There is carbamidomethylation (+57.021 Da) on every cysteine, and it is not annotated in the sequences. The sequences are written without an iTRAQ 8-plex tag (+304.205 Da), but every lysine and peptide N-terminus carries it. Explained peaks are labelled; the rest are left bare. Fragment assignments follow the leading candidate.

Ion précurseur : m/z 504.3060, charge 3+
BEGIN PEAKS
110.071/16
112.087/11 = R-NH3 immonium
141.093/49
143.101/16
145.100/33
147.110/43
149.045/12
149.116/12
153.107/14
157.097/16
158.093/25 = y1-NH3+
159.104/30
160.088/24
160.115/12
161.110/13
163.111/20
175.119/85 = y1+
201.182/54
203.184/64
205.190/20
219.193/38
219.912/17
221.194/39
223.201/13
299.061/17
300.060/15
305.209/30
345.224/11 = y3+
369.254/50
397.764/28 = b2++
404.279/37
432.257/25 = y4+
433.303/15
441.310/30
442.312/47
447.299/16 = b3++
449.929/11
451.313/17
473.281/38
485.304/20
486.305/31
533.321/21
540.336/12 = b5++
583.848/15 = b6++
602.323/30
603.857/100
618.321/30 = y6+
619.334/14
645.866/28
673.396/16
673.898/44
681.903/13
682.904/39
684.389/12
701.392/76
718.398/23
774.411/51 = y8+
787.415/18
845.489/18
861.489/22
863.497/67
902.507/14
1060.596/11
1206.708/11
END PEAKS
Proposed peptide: KGVGESLGR
Chance of being right: 0.80
Other contenders: KGVADGSLR [0.15]
The fragments do not clearly separate these candidates.
Observed mass: 1509.896 Da

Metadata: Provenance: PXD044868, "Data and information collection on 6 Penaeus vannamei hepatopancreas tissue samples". This one is from Penaeus vannamei. The sample: material: hepatopancreas; treatment: white spot syndrome virus infection; time: 12 h post infection. Proteolysis was carried out with trypsin. Instrument used: Q Exactive HF.